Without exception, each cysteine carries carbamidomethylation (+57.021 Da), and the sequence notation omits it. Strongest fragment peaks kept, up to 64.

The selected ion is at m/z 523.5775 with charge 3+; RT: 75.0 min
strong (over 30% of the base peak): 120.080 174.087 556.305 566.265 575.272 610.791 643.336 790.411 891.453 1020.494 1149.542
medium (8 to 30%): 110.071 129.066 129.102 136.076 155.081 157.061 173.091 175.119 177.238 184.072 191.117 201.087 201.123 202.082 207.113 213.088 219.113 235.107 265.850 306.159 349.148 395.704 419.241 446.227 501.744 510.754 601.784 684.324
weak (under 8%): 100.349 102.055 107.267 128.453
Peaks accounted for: 175.119 y1 | 306.159 y2 | 419.241 y3 | 556.305 y4 | 643.336 y5 | 790.411 y6 | 395.704 y6(2+) | 891.453 y7 | 446.227 y7(2+) | 1020.494 y8 | 510.754 y8(2+) | 1149.542 y9 | 575.272 y9(2+) | 610.791 y10(2+) | 684.324 y11(2+) | 202.082 b2 | 349.148 b3 | 501.744 y8-18(2+) | 566.265 y9-18(2+) | 601.784 y10-18(2+) | 184.072 b2-18 | 174.087 a2 | 173.091 int AE-28 | 191.117 int FA-28 | 201.087 int AE | 207.113 int SF-28 | 219.113 int FA | 235.107 int SF | 102.055 Imm-E | 110.071 Imm-H | 120.080 Imm-F
Rank 1: NSFAEETFSHLMR 0.99
Formula: C68H101N19O22S | Error: +1.1 ppm | Bond coverage: 11 of 12 | Protein: Uncharacterized protein (TGME49_221870, S8GJI9) | Protein positions: 964-976 | Species: Toxoplasma gondii | Measured neutral mass: 1567.711 Da

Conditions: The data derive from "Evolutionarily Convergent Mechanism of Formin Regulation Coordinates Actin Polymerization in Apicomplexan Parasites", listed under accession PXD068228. Taxonomy: Toxoplasma gondii ME49. Enzyme: trypsin. The peptides were measured on Orbitrap Eclipse.